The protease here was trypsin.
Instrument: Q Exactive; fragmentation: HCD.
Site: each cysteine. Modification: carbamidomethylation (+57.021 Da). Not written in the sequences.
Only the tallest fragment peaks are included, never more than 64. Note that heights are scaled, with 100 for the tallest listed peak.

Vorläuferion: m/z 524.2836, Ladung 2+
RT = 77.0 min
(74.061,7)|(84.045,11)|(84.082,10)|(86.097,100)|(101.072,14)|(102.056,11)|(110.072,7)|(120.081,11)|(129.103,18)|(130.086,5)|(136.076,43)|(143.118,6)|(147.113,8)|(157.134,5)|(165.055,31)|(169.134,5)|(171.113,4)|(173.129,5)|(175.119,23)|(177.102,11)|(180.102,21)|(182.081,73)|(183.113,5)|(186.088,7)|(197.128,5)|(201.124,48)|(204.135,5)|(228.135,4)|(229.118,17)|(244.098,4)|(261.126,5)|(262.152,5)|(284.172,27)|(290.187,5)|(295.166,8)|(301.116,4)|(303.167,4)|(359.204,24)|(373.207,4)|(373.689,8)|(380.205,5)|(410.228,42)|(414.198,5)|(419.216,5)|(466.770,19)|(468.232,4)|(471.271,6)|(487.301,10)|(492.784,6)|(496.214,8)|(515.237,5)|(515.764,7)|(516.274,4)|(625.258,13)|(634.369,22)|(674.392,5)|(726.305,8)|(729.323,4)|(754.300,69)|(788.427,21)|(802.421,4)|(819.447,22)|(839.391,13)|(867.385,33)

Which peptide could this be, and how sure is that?
#1 DIGQFKPSR (99%)

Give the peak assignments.
84.045: Q-NH3 immonium
84.082: K-NH3 immonium
86.097: L/I immonium
101.072: Q immonium
120.081: F immonium
175.119: y(1)
201.124: a(2)
229.118: b(2)
262.152: y(2)
359.204: y(3)
373.207: y(6)-NH3²⁺
410.228: y(7)²⁺
414.198: b(4)
466.770: y(8)²⁺
487.301: y(4)
634.369: y(5)
802.421: y(7)-NH3
819.447: y(7)

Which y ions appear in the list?
y1, y2, y3, y4, y5, y7 and y8.